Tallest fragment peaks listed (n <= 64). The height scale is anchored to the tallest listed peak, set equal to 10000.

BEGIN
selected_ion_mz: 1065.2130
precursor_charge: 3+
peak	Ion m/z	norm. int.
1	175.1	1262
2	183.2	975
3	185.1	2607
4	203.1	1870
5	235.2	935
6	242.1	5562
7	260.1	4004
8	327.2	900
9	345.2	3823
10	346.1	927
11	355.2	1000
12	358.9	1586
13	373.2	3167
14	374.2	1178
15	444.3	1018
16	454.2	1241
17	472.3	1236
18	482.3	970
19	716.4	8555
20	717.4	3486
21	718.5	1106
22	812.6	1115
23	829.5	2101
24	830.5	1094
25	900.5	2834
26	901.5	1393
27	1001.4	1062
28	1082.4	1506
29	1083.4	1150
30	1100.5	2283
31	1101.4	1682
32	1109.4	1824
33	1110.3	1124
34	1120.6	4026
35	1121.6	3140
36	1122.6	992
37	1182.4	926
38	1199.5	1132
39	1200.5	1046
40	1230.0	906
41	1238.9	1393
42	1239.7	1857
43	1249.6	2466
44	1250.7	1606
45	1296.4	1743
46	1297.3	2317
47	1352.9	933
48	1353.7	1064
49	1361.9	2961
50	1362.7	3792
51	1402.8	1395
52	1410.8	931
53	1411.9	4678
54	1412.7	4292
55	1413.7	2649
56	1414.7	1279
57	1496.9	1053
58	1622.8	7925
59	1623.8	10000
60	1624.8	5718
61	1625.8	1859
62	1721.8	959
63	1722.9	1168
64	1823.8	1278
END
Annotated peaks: 185.1 is y1+ +R(+10); 482.3 is y4+ +AIL; 716.4 is y6+ +PH; 358.9 is y6++; 829.5 is y7+ +L; 900.5 is y8+ +A; 1120.6 is y10+ +GY; 1249.6 is y11+ +E; 1412.7 is y12+ +Y; 1622.8 is y14+ +PI; 1721.8 is y15+ +V; 1109.4 is y20++; 1238.9 is y23++ +SGD; 1296.4 is y24++ +D; 1361.9 is y25++ +M; 203.1 is b2+ +TT; 260.1 is b3+ +G; 373.2 is b4+ +I; 472.3 is b5+ +V; 1239.7 is b24++; 1352.9 is y25-H2O++; 355.2 is b4-H2O+; 454.2 is b5-H2O+; 175.1 is a2+; 345.2 is a4+; 444.3 is a5+; 242.1 is b3-H2O+ or y4++; 717.4 is y6+ isotope; 830.5 is y7+ isotope; 901.5 is y8+ isotope; 1121.6 is y10+ isotope; 1250.7 is y11+ isotope; 1413.7 is y12+ isotope; 1722.9 is y15+ isotope
Match: TTGIVMDSGDGVTHTVPIYEGYALPHAILR(+10), confident
Modified residues: a heavy SILAC label on R30; Chemical formula: C136[13C]6H223N33[15N]4O44S; Error: +0.6 ppm; Explained intensity: 61%; Bonds covered: 17 of 29

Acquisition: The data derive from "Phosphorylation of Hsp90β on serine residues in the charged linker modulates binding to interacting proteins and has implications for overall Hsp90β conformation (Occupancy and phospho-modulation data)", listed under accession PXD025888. The analysed material came from Homo sapiens. Measurements were performed with Orbitrap Fusion as the instrument. Expect fragment mass errors of up to 0.5 m/z.